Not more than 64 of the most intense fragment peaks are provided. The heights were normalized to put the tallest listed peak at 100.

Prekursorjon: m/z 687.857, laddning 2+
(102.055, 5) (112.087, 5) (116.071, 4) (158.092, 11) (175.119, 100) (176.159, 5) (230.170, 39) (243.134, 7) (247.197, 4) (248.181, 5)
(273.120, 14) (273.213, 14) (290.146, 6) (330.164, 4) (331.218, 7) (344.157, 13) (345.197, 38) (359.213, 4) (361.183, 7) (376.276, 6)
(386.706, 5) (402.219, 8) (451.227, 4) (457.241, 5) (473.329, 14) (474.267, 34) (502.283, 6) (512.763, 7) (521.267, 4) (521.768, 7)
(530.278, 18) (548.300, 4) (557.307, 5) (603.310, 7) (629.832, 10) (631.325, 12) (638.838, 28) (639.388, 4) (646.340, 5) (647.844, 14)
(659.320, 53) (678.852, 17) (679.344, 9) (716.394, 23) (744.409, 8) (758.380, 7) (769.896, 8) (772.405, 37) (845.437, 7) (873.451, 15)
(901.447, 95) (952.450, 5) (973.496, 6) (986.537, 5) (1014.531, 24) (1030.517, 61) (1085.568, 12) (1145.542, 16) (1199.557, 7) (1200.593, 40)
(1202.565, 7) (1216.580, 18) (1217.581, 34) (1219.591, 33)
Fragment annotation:
175.119	y1 +R
290.146	y2 +D
361.183	y3 +A
474.267	y4 +I
603.310	y5 +Q[+0.9840]
716.394	y6 +L
845.437	y7 +E
973.496	y8 +Q
1030.517	y9 +G
345.197	b1 +[+229.1629]-D
402.219	b2 +G
530.278	b3 +Q
659.320	b4 +E
772.405	b5 +L
901.447	b6 +Q[+0.9840]
1014.531	b7 +I
1085.568	b8 +A
1200.593	b9 +D
158.092	y1-17
273.120	y2-17
344.157	y3-17
457.241	y4-17
502.283	a3
631.325	a4
744.409	a5
873.451	a6
986.537	a7
678.852	precursor-18(2+)
679.344	precursor-17(2+)
243.134	EL internal
102.055	imm(E)
112.087	imm(R-17)
230.170	intact tag
First choice: [+229.1629]-DGQELQ[+0.9840]IADR
Reliability: firm
Could also be: none in contention
Modified residues: a TMT 6/10/11-plex tag on the N-terminus and deamidation on Q6
Chemical formula: C54[13C]4H96N15[15N]O22
Calculated monoisotopic mass: 1373.6990 Da
Matched intensity: 71%
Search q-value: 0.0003
Protein: Titin (Ttn, A2ASS6)

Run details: Species sampled: Mus musculus. The sample: strain: C57BL/6J; material: quadriceps muscle; extract: TiO2 phosphopeptide enrichment (acetyl-lysine flow-through); sex: male; mixed groups: young, aged, aged + Corylin, pooled reference. The protease here was trypsin. What were the spectra measured on? Orbitrap Fusion Lumos.